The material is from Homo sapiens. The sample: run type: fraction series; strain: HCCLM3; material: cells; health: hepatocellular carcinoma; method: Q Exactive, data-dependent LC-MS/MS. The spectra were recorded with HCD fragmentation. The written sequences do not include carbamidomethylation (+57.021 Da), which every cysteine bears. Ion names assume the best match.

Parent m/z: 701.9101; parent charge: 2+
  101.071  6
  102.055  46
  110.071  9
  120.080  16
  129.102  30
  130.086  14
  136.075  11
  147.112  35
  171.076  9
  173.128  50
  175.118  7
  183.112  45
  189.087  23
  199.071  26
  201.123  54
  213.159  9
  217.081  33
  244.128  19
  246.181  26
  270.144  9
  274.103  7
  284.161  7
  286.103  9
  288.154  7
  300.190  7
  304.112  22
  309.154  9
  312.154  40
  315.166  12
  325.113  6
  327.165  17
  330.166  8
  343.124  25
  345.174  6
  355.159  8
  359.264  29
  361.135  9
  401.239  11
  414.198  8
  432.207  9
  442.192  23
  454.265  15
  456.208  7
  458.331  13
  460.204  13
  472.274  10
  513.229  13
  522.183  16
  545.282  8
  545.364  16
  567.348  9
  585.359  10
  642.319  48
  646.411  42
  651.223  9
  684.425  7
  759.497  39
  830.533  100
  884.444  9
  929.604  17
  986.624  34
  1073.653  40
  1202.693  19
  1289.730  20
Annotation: {"102.055": "imm E", "129.102": "y(1)-18", "130.086": "y(1)-17", "147.112": "y(1)", "171.076": "internal-TS-18", "173.128": "a(2)", "183.112": "b(2)-18", "189.087": "internal-TS", "199.071": "internal-SE-18", "201.123": "b(2)", "213.159": "internal-VL", "217.081": "internal-SE", "244.128": "internal-SGV", "246.181": "y(2)", "270.144": "internal-TSV-18", "274.103": "internal-ESG", "286.103": "internal-SES-18", "288.154": "internal-TSV", "300.190": "internal-SVL", "304.112": "internal-SES", "312.154": "b(3)-18", "315.166": "internal-SGVA", "330.166": "b(3)", "359.264": "y(3)", "361.135": "internal-SESG", "401.239": "internal-LTSV", "456.208": "b(5)-18", "458.331": "y(4)", "545.364": "y(5)", "646.411": "y(6)", "759.497": "y(7)", "830.533": "y(8)", "929.604": "y(9)", "986.624": "y(10)", "1073.653": "y(11)", "1202.693": "y(12)", "1289.730": "y(13)"}
Best candidate: ISESGVALTSVLVK
Probability correct: 0.99
Also possible: none
Monoisotopic mass: 1401.8079 Da
Mass error: -1.6 ppm
Matched intensity: 74%
Bond coverage: 13 of 13
Measured neutral mass: 1401.806 Da
Order not fixed by the main ion series: none